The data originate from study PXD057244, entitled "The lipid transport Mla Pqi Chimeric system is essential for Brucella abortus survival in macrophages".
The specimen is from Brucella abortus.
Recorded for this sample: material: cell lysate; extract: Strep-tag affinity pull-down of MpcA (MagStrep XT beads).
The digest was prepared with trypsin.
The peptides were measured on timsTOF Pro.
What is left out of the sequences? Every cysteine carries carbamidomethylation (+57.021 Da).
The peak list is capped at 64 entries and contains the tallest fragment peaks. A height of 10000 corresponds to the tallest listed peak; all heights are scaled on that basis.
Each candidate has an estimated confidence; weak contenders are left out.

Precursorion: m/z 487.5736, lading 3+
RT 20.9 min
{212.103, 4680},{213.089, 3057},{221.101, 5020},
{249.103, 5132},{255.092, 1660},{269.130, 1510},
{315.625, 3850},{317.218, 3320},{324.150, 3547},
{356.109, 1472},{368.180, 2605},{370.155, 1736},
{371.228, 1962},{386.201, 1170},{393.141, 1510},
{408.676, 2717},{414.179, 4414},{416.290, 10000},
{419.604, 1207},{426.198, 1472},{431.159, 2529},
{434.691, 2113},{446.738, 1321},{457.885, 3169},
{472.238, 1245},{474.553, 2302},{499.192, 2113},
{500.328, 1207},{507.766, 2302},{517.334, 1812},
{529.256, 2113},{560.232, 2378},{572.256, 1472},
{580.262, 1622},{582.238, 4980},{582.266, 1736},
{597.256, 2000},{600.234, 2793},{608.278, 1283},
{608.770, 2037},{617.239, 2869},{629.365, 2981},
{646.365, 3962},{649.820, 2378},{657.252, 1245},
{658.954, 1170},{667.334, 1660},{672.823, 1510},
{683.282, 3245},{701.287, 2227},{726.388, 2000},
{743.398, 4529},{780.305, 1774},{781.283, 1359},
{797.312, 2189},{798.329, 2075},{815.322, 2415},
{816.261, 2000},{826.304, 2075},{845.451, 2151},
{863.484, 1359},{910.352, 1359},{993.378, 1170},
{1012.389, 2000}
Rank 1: EHFGETNETVGLK 99%
Formula: C63H97N17O23; Precursor error: +3.2 ppm; Intensity explained: 34%; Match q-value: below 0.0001; From protein: L-erythrulose-1-phosphate isomerase (eryH, P0C119); Location: 101-113; Order not fixed by the main ion series: E1-F3, G4-E5, G11-K13
Ions assigned:
249.103,b2-H2O
317.218,y3
371.228,int. TVGL
414.179,b3
416.290,y4
517.334,y5
582.238,b5-H2O
600.234,b5
646.365,y6
683.282,b6-H2O
701.287,b6
743.398,y7-NH3
797.312,b7-H2O
815.322,b7